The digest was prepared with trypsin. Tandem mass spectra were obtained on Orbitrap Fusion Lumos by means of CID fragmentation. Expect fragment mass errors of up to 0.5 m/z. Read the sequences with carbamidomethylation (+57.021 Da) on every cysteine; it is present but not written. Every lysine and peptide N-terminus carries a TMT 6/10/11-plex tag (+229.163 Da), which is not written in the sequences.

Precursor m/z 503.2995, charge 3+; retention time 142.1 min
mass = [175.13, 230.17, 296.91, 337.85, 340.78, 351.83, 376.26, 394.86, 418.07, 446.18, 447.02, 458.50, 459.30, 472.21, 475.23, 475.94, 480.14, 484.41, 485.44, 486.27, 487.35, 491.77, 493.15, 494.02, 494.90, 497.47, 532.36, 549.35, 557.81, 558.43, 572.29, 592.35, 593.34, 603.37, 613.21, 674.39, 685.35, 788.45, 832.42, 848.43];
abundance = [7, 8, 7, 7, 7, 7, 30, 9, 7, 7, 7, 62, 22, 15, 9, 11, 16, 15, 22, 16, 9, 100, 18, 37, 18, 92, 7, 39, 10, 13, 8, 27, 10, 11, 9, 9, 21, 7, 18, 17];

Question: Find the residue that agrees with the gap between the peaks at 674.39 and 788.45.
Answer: Observed difference: 114.06. Matching residue: asparagine (N). Residue mass: 114.04.

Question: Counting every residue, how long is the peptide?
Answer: 9 residues.

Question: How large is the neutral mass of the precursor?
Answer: Computed: 1506.877 Da. Method: (m/z − 1.00728) × 3.

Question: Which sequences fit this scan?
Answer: LLFANQSEK [0.98]

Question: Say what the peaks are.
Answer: 296.91: y3++; 337.85: b4++; 351.83: y4-H2O++; 376.26: y1+; 394.86: b5++; 418.07: y5++; 458.50: b6++; 497.47: prec-H2O+++; 557.81: b8-H2O++; 592.35: y3+; 593.34: y3+ isotope; 603.37: b3+; 674.39: b4+; 788.45: b5+